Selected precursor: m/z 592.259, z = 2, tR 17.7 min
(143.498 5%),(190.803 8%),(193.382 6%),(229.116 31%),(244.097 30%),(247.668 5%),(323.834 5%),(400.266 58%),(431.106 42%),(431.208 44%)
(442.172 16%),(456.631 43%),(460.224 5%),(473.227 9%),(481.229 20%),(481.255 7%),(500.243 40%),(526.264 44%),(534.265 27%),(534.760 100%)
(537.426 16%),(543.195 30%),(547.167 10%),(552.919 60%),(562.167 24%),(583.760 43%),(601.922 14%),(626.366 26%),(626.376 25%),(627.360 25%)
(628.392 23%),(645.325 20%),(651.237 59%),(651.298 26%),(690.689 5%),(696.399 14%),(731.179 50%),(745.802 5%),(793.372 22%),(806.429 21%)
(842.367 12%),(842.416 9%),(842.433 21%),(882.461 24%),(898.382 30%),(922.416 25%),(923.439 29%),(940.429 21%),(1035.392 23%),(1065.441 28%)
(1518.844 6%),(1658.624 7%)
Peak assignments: 400.27 y3+, 626.37 y5+, 793.37 y6+, 940.43 y7+, 244.10 b2+, 922.42 y7-H2O+, 842.37 b7-H3PO4+, 583.76 prec-NH3++
Peptide candidates:
  QDFS(ph)PERPK 90%
Molecular formula: C48H75N14O19P | Monoisotopic mass: 1182.5071 Da | Cleavages seen: 4 of 8 | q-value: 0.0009 | Protein match: Actin remodeling regulator NHS (NHS, Q6T4R5) | Organism: Homo sapiens | Neutral mass: 1182.503 Da | Order taken from the database: Q1-D2, P5-E6, R7-K9

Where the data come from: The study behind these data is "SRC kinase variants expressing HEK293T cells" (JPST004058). Sample organism: Homo sapiens. Recorded for this sample: strain: HEK293T; material: cell lysate; extract: TiO2 phosphopeptide enrichment. The enzyme used for digestion was trypsin.